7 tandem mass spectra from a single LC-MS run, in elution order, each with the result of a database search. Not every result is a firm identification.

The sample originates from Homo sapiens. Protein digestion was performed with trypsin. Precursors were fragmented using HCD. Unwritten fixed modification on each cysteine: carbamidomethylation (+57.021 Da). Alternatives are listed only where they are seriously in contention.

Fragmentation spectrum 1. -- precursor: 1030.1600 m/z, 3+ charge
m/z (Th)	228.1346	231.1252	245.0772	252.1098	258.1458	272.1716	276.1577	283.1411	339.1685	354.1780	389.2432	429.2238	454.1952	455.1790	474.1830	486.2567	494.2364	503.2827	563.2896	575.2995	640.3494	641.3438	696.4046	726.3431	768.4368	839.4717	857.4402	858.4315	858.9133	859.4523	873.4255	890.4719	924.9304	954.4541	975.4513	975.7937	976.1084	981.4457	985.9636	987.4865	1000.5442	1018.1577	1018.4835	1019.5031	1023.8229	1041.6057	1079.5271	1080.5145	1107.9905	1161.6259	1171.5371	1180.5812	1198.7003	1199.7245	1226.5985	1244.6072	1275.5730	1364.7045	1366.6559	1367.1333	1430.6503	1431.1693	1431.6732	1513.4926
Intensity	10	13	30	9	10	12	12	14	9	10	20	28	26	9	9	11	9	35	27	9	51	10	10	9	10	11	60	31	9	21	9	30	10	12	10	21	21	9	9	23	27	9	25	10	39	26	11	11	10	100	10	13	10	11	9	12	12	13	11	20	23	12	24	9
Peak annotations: 228.1346 b2, 258.1458 y2-H2O, 276.1577 y2, 339.1685 b3-H2O, 389.2432 y3, 454.1952 b4-H2O, 455.1790 b4-NH3, 486.2567 y4-NH3, 494.2364 internal HNLE, 503.2827 y4, 640.3494 y5, 768.4368 y6, 839.4717 y7, 1079.5271 y17^2+, 1080.5145 y9-NH3, 1171.5371 y19-H2O^2+, 1226.5985 y10, 1244.6072 y20^2+, 1366.6559 y22^2+, 1431.1693 y23^2+, 1431.6732 y23^2+ iso1
Likeliest peptide: QVEDEKN[Deamidated]SFREQLEEEEEAKHNLEK
Assignment confidence: 55%
Could also be: QVEDEKNSFREQLEEEEEAKHNLEK as its M+1 isotope (prob. 30%); QVEDEKNSFREQ[Deamidated]LEEEEEAKHNLEK (prob. 5%)
Protein match: Myosin-9 (MYH9, P35579)
Precursor neutral mass: 3087.458 Da

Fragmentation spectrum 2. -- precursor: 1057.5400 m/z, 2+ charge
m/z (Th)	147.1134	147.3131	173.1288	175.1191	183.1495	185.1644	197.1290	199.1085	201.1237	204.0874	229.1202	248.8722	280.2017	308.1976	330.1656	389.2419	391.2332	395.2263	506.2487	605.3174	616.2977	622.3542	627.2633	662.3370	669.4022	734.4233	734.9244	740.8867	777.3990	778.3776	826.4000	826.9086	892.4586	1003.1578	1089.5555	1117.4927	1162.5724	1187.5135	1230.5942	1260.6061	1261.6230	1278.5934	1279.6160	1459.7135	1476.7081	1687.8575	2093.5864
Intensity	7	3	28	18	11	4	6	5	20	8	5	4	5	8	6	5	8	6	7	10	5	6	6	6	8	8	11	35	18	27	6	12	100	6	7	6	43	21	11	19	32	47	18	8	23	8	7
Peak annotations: 147.1134 y1, 173.1288 a2, 201.1237 b2, 229.1202 internal VE, 308.1976 internal PPI, 330.1656 b3, 389.2419 y3, 395.2263 internal PPIS, 605.3174 y5, 622.3542 internal PPISQV, 777.3990 y7, 892.4586 y17^2+, 1162.5724 y11, 1261.6230 y12, 1459.7135 y14-NH3, 1476.7081 y14
Likeliest peptide: TVEPPISQVGNVDTASELEK as its M+1 isotope
Assignment confidence: 90%
Protein match: SR-related and CTD-associated factor 4 (SCAF4, O95104)
Precursor neutral mass: 2113.065 Da (M+1 peak)

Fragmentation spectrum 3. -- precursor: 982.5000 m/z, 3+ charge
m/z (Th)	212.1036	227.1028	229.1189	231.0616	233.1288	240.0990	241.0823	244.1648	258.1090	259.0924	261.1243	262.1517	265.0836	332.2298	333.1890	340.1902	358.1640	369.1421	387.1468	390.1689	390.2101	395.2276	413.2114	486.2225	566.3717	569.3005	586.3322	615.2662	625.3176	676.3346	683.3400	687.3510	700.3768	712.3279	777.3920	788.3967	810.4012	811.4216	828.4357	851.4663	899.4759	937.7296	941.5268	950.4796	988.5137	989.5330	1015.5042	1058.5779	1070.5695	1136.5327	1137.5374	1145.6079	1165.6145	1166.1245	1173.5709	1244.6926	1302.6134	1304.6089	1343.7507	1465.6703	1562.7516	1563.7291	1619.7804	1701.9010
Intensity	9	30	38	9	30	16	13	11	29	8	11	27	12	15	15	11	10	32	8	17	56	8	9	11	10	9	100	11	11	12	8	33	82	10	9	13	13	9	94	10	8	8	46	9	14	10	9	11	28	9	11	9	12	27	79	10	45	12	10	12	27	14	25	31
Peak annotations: 262.1517 y2, 333.1890 y3, 390.1689 internal PYE, 390.2101 y4, 569.3005 y6-NH3, 586.3322 y6, 700.3768 y7, 828.4357 y8, 941.5268 y9, 1070.5695 y10
Likeliest peptide: TLVLLSATKNDIGPYECEIQNPVGASR
Assignment confidence: 90%
Mass error: -6.2 ppm
Protein match: Cell adhesion molecule CEACAM7 (CEACAM7, Q14002)
Precursor neutral mass: 2944.478 Da
Probable second peptide in the scan: VEEQEPELTSTPNFVVEVIKNDDGKK (3+, m/z 982.16): 229.1189 b2, 332.2298 y3, 358.1640 b3, 486.2225 b4, 615.2662 b5, 1244.6926 y11, 1343.7507 y12

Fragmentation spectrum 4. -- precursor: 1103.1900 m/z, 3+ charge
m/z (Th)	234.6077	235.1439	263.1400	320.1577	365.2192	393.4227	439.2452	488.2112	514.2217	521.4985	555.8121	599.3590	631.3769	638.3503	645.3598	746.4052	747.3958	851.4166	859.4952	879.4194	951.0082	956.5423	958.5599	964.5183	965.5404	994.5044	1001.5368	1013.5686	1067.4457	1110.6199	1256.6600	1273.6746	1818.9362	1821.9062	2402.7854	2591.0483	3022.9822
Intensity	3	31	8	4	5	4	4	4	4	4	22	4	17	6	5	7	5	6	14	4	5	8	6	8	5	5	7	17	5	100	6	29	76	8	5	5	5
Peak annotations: 235.1439 a2, 263.1400 b2, 320.1577 b3, 365.2192 internal PGPI, 555.8121 y11^2+, 631.3769 y6, 746.4052 y7, 859.4952 y8, 956.5423 y9, 1013.5686 y10, 1110.6199 y11, 1256.6600 y12-NH3, 1273.6746 y12
Likeliest peptide: YVGFDSWDKYQMGDQNVYPGPIDNSGLLK as its M+1 isotope
Assignment confidence: 85%
Could also be: another sequence or form (prob. 15%)
Protein match: Ubiquitin carboxyl-terminal hydrolase 15 (USP15, Q9Y4E8)
Precursor neutral mass: 3306.548 Da (M+1 peak)

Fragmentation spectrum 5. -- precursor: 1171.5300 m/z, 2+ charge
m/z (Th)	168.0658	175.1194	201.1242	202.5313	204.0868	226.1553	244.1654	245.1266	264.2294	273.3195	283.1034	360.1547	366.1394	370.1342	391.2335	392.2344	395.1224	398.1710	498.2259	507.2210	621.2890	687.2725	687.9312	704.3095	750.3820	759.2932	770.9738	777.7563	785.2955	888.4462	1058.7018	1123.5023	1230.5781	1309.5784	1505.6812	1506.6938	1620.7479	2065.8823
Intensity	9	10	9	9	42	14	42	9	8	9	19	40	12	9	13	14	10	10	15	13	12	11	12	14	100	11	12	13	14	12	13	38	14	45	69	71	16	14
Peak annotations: 226.1553 y2-H2O, 244.1654 y2, 360.1547 internal PFD, 391.2335 y3, 507.2210 internal PFDF, 704.3095 b7-H2O, 750.3820 y6, 1123.5023 y9, 1309.5784 y10, 1505.6812 y12, 1506.6938 y12 iso1
Likeliest peptide: TSQGNSFNPVWDEEPFDFPK as its M+1 isotope
Assignment confidence: 85%
Could also be: another sequence or form (prob. 15%)
Protein match: 1-phosphatidylinositol 4,5-bisphosphate phosphodiesterase beta-3 (PLCB3, Q01970)
Precursor neutral mass: 2341.045 Da (M+1 peak)

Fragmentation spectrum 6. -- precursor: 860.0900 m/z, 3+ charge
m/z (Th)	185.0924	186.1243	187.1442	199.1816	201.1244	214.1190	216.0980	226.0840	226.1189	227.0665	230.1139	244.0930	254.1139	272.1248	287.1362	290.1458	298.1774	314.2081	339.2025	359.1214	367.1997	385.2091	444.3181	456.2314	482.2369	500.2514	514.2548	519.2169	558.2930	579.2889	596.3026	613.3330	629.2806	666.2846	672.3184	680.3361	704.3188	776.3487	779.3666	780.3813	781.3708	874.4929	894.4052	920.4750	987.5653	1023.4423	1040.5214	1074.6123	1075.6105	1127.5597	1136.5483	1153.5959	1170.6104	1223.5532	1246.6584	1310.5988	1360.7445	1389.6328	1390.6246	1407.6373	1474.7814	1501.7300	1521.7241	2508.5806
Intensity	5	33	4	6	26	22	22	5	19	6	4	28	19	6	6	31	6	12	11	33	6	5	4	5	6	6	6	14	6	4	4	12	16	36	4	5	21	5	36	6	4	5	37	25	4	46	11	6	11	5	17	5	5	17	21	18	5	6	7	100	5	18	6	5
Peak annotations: 185.0924 internal PS, 186.1243 a2, 201.1244 internal SI, 214.1190 b2, 216.0980 internal NT, 230.1139 internal TQ, 254.1139 internal PSS-H2O, 272.1248 internal PSS, 287.1362 internal NTA, 290.1458 y2, 298.1774 internal IPS, 339.2025 internal QIP, 385.2091 internal IPSS, 482.2369 b5-H2O, 500.2514 b5, 514.2548 internal PSSIE, 519.2169 y4, 596.3026 b6-NH3, 613.3330 b6, 629.2806 internal PSSIED, 666.2846 y5, 704.3188 y12^2+, 779.3666 y6, 894.4052 y7, 1023.4423 y8, 1153.5959 b11-NH3, 1170.6104 b11, 1223.5532 y10, 1310.5988 y11, 1389.6328 y12-H2O, 1390.6246 y12-NH3, 1407.6373 y12
Likeliest peptide: NVNTALNTTQIPSSIEDIFNDDR as its M+1 isotope
Assignment confidence: 90%
Protein match: NEDD8-activating enzyme E1 regulatory subunit (NAE1, Q13564)
Precursor neutral mass: 2577.248 Da (M+1 peak)

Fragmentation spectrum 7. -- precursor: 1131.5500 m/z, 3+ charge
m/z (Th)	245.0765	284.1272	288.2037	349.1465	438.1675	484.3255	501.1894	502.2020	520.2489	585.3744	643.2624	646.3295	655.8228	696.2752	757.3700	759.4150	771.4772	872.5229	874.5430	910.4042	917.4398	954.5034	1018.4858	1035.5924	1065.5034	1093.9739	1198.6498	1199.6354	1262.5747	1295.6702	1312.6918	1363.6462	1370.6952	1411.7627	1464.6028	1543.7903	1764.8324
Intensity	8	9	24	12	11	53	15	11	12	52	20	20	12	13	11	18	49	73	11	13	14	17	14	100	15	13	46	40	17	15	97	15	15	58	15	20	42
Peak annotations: 288.2037 y2, 484.3255 y4, 585.3744 y5, 646.3295 b6, 759.4150 b7, 771.4772 y7, 872.5229 y8, 1035.5924 y9, 1198.6498 y10, 1295.6702 y11-NH3, 1312.6918 y11, 1363.6462 b12, 1411.7627 y12
Likeliest peptide: GKNQAFIEMNTEEAANTMVNYYTSVTPVLR as its M+1 isotope
Assignment confidence: 60%
Could also be: GKNQAFIEMNTEEAAN[Deamidated]TMVNYYTSVTPVLR (prob. 25%); another sequence or form (prob. 15%)
Protein match: Polypyrimidine tract-binding protein 1 (PTBP1, P26599)
Precursor neutral mass: 3391.628 Da (M+1 peak)